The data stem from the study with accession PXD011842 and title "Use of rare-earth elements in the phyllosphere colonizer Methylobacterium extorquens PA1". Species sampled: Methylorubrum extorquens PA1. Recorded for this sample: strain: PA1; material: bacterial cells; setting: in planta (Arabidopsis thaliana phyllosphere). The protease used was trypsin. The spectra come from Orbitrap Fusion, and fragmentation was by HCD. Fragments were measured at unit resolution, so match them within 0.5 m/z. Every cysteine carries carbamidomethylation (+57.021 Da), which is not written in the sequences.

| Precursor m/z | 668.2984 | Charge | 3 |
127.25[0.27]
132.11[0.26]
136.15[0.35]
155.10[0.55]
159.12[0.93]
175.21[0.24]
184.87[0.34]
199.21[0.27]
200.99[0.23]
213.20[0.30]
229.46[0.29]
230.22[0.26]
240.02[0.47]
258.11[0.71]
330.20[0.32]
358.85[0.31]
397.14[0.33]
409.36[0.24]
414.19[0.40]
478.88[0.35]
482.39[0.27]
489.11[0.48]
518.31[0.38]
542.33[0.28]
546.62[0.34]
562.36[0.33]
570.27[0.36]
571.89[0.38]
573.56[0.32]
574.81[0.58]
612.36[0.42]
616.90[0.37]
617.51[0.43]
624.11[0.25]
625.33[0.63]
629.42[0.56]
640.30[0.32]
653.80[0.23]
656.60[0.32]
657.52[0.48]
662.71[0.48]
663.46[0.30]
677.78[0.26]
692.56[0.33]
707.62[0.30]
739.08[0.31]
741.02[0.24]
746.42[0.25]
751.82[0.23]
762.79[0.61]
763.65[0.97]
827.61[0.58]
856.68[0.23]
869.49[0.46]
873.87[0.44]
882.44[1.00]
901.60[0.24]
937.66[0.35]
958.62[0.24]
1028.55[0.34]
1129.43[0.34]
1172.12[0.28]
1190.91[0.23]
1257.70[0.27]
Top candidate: WAEEMVETAEGIDEHTR, probable, 90%
Elemental formula: C84H127N23O32S
Mass error: -0.2 ppm
Explained intensity: 28%
Cleavages seen: 9 of 16
Neutral mass: 2001.873 Da
Order not fixed by the main ion series: W1-A2, E3-V6, E7-T8, E14-T16
Fragment assignments:
159.12  imm. W
175.21  y1
258.11  b2
478.88  y8 2+
489.11  b8 2+
542.33  y4
617.51  b11 2+
629.42  y11 2+
657.52  y5
662.71  precursor-H2O 3+
746.42  b6
827.61  y7
873.87  y15 2+
958.62  b8-H2O
1257.70  y11